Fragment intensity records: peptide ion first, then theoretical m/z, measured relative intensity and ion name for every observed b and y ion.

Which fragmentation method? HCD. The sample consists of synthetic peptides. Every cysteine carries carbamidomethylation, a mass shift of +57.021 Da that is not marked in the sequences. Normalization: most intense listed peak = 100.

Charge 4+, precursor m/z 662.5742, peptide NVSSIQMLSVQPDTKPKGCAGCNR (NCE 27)
MZ=175.119 | h=4 | id=y1
MZ=214.119 | h=39 | id=b2
MZ=301.151 | h=6 | id=b3
MZ=369.145 | h=2 | id=y6^2
MZ=416.869 | h=2 | id=y11^3
MZ=487.563 | h=10 | id=y13^3
MZ=501.267 | h=2 | id=b5
MZ=510.229 | h=5 | id=y9^2
MZ=530.249 | h=2 | id=y14^3
MZ=563.272 | h=3 | id=y15^3
MZ=574.277 | h=3 | id=y10^2
MZ=592.282 | h=9 | id=y16^3
MZ=624.800 | h=17 | id=y11^2
MZ=629.325 | h=4 | id=b6
MZ=629.977 | h=12 | id=y17^3
MZ=673.657 | h=6 | id=y18^3
MZ=682.314 | h=2 | id=y12^2
MZ=716.343 | h=17 | id=y19^3
MZ=730.840 | h=100 | id=y13^2
MZ=754.038 | h=11 | id=y20^3
MZ=760.366 | h=4 | id=b7
MZ=783.049 | h=17 | id=y21^3
MZ=794.303 | h=3 | id=y7
MZ=794.870 | h=21 | id=y14^2
MZ=812.059 | h=79 | id=y22^3
MZ=844.404 | h=24 | id=y15^2
MZ=887.920 | h=64 | id=y16^2
MZ=944.462 | h=49 | id=y17^2
MZ=1009.982 | h=29 | id=y18^2
MZ=1019.451 | h=12 | id=y9
MZ=1074.011 | h=10 | id=y19^2
MZ=1248.594 | h=2 | id=y11

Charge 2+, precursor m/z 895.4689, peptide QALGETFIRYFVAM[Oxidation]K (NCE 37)
MZ=147.113 | h=43 | id=y1
MZ=200.103 | h=100 | id=b2
MZ=294.148 | h=53 | id=y2
MZ=313.187 | h=55 | id=b3
MZ=365.185 | h=42 | id=y3
MZ=370.208 | h=8 | id=b4
MZ=464.254 | h=11 | id=y4
MZ=499.251 | h=8 | id=b5
MZ=600.299 | h=3 | id=b6
MZ=611.322 | h=3 | id=y5
MZ=646.347 | h=2 | id=y10^2
MZ=739.379 | h=2 | id=y12^2
MZ=795.921 | h=4 | id=y13^2
MZ=822.416 | h=4 | id=b14^2
MZ=831.440 | h=3 | id=y14^2
MZ=930.487 | h=11 | id=y7
MZ=1016.552 | h=12 | id=b9
MZ=1043.571 | h=7 | id=y8
MZ=1179.616 | h=4 | id=b10
MZ=1190.639 | h=8 | id=y9
MZ=1291.687 | h=18 | id=y10
MZ=1326.684 | h=15 | id=b11
MZ=1425.753 | h=15 | id=b12
MZ=1477.751 | h=15 | id=y12
MZ=1496.790 | h=11 | id=b13
MZ=1590.835 | h=10 | id=y13

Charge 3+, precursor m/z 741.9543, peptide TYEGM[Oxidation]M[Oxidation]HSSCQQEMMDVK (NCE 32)
MZ=147.113 | h=48 | id=y1
MZ=246.181 | h=96 | id=y2
MZ=265.118 | h=100 | id=b2
MZ=361.208 | h=25 | id=y3
MZ=394.161 | h=9 | id=b3
MZ=492.249 | h=20 | id=y4
MZ=623.289 | h=16 | id=y5
MZ=752.332 | h=13 | id=y6
MZ=915.851 | h=26 | id=y15^2
MZ=980.372 | h=35 | id=y16^2
MZ=1061.904 | h=8 | id=y17^2
MZ=1255.512 | h=11 | id=y10
MZ=1342.544 | h=20 | id=y11

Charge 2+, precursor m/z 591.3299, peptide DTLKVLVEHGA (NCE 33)
MZ=147.076 | h=5 | id=y2
MZ=217.082 | h=43 | id=b2
MZ=284.135 | h=100 | id=y3
MZ=330.166 | h=8 | id=b3
MZ=413.178 | h=36 | id=y4
MZ=426.751 | h=33 | id=y8^2
MZ=449.766 | h=1 | id=b8^2
MZ=458.261 | h=11 | id=b4
MZ=483.293 | h=17 | id=y9^2
MZ=512.246 | h=29 | id=y5
MZ=518.295 | h=40 | id=b9^2
MZ=533.816 | h=14 | id=y10^2
MZ=546.806 | h=20 | id=b10^2
MZ=557.329 | h=37 | id=b5
MZ=625.330 | h=55 | id=y6
MZ=670.413 | h=14 | id=b6
MZ=724.399 | h=58 | id=y7
MZ=769.482 | h=8 | id=b7
MZ=852.494 | h=31 | id=y8
MZ=898.524 | h=17 | id=b8
MZ=965.578 | h=6 | id=y9

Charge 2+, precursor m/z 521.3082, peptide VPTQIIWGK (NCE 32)
MZ=147.113 | h=4 | id=y1
MZ=197.128 | h=8 | id=b2
MZ=204.134 | h=12 | id=y2
MZ=298.176 | h=2 | id=b3
MZ=372.724 | h=1 | id=y6^2
MZ=390.214 | h=23 | id=y3
MZ=423.248 | h=2 | id=y7^2
MZ=426.235 | h=3 | id=b4
MZ=471.774 | h=100 | id=y8^2
MZ=503.298 | h=15 | id=y4
MZ=539.319 | h=3 | id=b5
MZ=616.382 | h=15 | id=y5
MZ=652.403 | h=2 | id=b6
MZ=744.440 | h=18 | id=y6
MZ=838.482 | h=1 | id=b7
MZ=845.488 | h=35 | id=y7
MZ=895.504 | h=1 | id=b8
MZ=942.541 | h=15 | id=y8

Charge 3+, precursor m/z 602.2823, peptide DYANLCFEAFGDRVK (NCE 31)
MZ=147.113 | h=7 | id=y1
MZ=201.645 | h=1 | id=y3^2
MZ=246.181 | h=3 | id=y2
MZ=279.098 | h=62 | id=b2
MZ=287.669 | h=1 | id=y5^2
MZ=350.135 | h=11 | id=b3
MZ=361.203 | h=4 | id=y6^2
MZ=396.722 | h=5 | id=y7^2
MZ=402.282 | h=15 | id=y3
MZ=461.243 | h=3 | id=y8^2
MZ=464.178 | h=4 | id=b4
MZ=517.309 | h=4 | id=y4
MZ=534.777 | h=11 | id=y9^2
MZ=574.331 | h=35 | id=y5
MZ=577.262 | h=4 | id=b5
MZ=614.793 | h=44 | id=y10^2
MZ=671.335 | h=36 | id=y11^2
MZ=721.399 | h=35 | id=y6
MZ=728.356 | h=44 | id=y12^2
MZ=737.292 | h=1 | id=b6
MZ=763.875 | h=100 | id=y13^2
MZ=792.436 | h=38 | id=y7
MZ=921.479 | h=28 | id=y8
MZ=1068.547 | h=28 | id=y9
MZ=1228.578 | h=19 | id=y10
MZ=1341.662 | h=2 | id=y11

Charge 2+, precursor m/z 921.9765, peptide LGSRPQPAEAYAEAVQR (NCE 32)
MZ=171.113 | h=10 | id=b2
MZ=175.119 | h=65 | id=y1
MZ=303.178 | h=9 | id=y2
MZ=414.246 | h=72 | id=b4
MZ=473.283 | h=71 | id=y4
MZ=504.267 | h=16 | id=b10^2
MZ=585.799 | h=12 | id=b11^2
MZ=602.801 | h=8 | id=y11^2
MZ=621.317 | h=20 | id=b12^2
MZ=639.357 | h=22 | id=b6
MZ=685.839 | h=14 | id=b13^2
MZ=715.357 | h=20 | id=y13^2
MZ=721.357 | h=14 | id=b14^2
MZ=836.426 | h=11 | id=y7
MZ=865.434 | h=11 | id=y16^2
MZ=907.463 | h=39 | id=y8
MZ=936.490 | h=27 | id=b9
MZ=1007.527 | h=11 | id=b10
MZ=1036.506 | h=14 | id=y9
MZ=1170.590 | h=18 | id=b11
MZ=1204.596 | h=72 | id=y11
MZ=1241.627 | h=11 | id=b12
MZ=1370.670 | h=53 | id=b13
MZ=1429.707 | h=100 | id=y13
MZ=1441.707 | h=20 | id=b14
MZ=1540.775 | h=19 | id=b15
MZ=1668.834 | h=36 | id=b16

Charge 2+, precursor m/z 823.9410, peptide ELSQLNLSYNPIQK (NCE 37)
MZ=147.113 | h=8 | id=y1
MZ=243.134 | h=26 | id=b2
MZ=275.171 | h=31 | id=y2
MZ=330.166 | h=6 | id=b3
MZ=388.255 | h=6 | id=y3
MZ=425.227 | h=2 | id=y7^2
MZ=458.225 | h=6 | id=b4
MZ=485.308 | h=100 | id=y4
MZ=571.309 | h=3 | id=b5
MZ=599.351 | h=21 | id=y5
MZ=685.352 | h=2 | id=b6
MZ=762.414 | h=14 | id=y6
MZ=849.446 | h=32 | id=y7
MZ=962.531 | h=14 | id=y8
MZ=1076.573 | h=18 | id=y9
MZ=1189.658 | h=8 | id=y10

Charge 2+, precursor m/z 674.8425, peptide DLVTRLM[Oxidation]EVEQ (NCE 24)
MZ=147.076 | h=88 | id=y1
MZ=229.118 | h=30 | id=b2
MZ=276.119 | h=53 | id=y2
MZ=328.187 | h=15 | id=b3
MZ=375.187 | h=12 | id=y3
MZ=423.231 | h=2 | id=b7^2
MZ=429.234 | h=3 | id=b4
MZ=487.752 | h=17 | id=b8^2
MZ=504.230 | h=11 | id=y4
MZ=511.253 | h=1 | id=y8^2
MZ=537.287 | h=22 | id=b9^2
MZ=560.787 | h=10 | id=y9^2
MZ=585.336 | h=10 | id=b5
MZ=601.808 | h=24 | id=b10^2
MZ=617.329 | h=1 | id=y10^2
MZ=651.265 | h=5 | id=y5
MZ=698.420 | h=12 | id=b6
MZ=764.349 | h=4 | id=y6
MZ=845.455 | h=25 | id=b7
MZ=920.451 | h=4 | id=y7
MZ=974.498 | h=36 | id=b8
MZ=1021.498 | h=24 | id=y8
MZ=1073.566 | h=100 | id=b9
MZ=1120.567 | h=8 | id=y9
MZ=1202.609 | h=73 | id=b10

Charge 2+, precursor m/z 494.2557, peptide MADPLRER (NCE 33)
MZ=175.119 | h=8 | id=y1
MZ=203.085 | h=3 | id=b2
MZ=287.177 | h=1 | id=y4^2
MZ=304.162 | h=1 | id=y2
MZ=318.112 | h=2 | id=b3
MZ=335.703 | h=100 | id=y5^2
MZ=393.217 | h=2 | id=y6^2
MZ=428.735 | h=2 | id=y7^2
MZ=460.263 | h=1 | id=y3
MZ=573.347 | h=1 | id=y4
MZ=670.399 | h=2 | id=y5
MZ=684.350 | h=1 | id=b6
MZ=813.392 | h=2 | id=b7
MZ=856.464 | h=1 | id=y7

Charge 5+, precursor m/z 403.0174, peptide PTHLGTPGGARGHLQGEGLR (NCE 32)
MZ=168.587 | h=5 | id=b3^2
MZ=175.119 | h=34 | id=y1
MZ=199.108 | h=7 | id=b2
MZ=225.129 | h=5 | id=b4^2
MZ=253.640 | h=21 | id=b5^2
MZ=288.203 | h=4 | id=y2
MZ=304.164 | h=9 | id=b6^2
MZ=336.167 | h=45 | id=b3
MZ=345.224 | h=45 | id=y3
MZ=398.555 | h=12 | id=y11^3
MZ=413.883 | h=7 | id=b13^3
MZ=436.569 | h=6 | id=y13^3
MZ=445.230 | h=4 | id=b10^2
MZ=449.251 | h=6 | id=b4
MZ=468.920 | h=100 | id=y14^3
MZ=474.267 | h=13 | id=y4
MZ=506.272 | h=13 | id=b5
MZ=513.271 | h=8 | id=b16^3
MZ=523.281 | h=3 | id=b11^2
MZ=531.289 | h=100 | id=y5
MZ=597.329 | h=4 | id=y11^2
MZ=607.320 | h=7 | id=b6
MZ=620.321 | h=17 | id=b13^2
MZ=625.839 | h=14 | id=y12^2
MZ=654.350 | h=65 | id=y13^2
MZ=659.347 | h=29 | id=y6
MZ=702.876 | h=39 | id=y14^2
MZ=781.911 | h=4 | id=y16^2

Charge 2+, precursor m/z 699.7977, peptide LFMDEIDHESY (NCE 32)
MZ=182.081 | h=21 | id=y1
MZ=261.160 | h=100 | id=b2
MZ=269.113 | h=10 | id=y2
MZ=392.200 | h=2 | id=b3
MZ=398.156 | h=2 | id=y3
MZ=507.227 | h=3 | id=b4
MZ=535.215 | h=40 | id=y4
MZ=569.721 | h=1 | id=y9^2
MZ=636.270 | h=2 | id=b5
MZ=643.256 | h=1 | id=y10^2
MZ=650.242 | h=28 | id=y5
MZ=763.326 | h=13 | id=y6
MZ=864.381 | h=1 | id=b7
MZ=892.368 | h=13 | id=y7
MZ=1001.440 | h=2 | id=b8
MZ=1007.395 | h=33 | id=y8
MZ=1130.482 | h=2 | id=b9
MZ=1138.436 | h=48 | id=y9
MZ=1217.514 | h=2 | id=b10
MZ=1285.504 | h=13 | id=y10

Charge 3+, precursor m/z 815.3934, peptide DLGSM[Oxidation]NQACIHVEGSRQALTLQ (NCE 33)
MZ=147.076 | h=100 | id=y1
MZ=229.118 | h=49 | id=b2
MZ=260.160 | h=35 | id=y2
MZ=286.140 | h=21 | id=b3
MZ=361.208 | h=5 | id=y3
MZ=373.172 | h=8 | id=b4
MZ=474.292 | h=2 | id=y4
MZ=520.207 | h=2 | id=b5
MZ=622.263 | h=1 | id=b11^2
MZ=669.860 | h=9 | id=y12^2
MZ=762.309 | h=2 | id=b7
MZ=806.417 | h=6 | id=y14^2
MZ=829.489 | h=3 | id=y7
MZ=841.936 | h=14 | id=y15^2
MZ=905.965 | h=4 | id=y16^2
MZ=916.521 | h=2 | id=y8
MZ=962.987 | h=13 | id=y17^2
MZ=973.543 | h=17 | id=y9
MZ=985.944 | h=3 | id=b18^2
MZ=1036.504 | h=5 | id=y18^2
MZ=1042.486 | h=3 | id=b19^2
MZ=1080.020 | h=2 | id=y19^2
MZ=1102.585 | h=25 | id=y10
MZ=1108.531 | h=5 | id=y20^2
MZ=1201.654 | h=16 | id=y11
MZ=1338.712 | h=10 | id=y12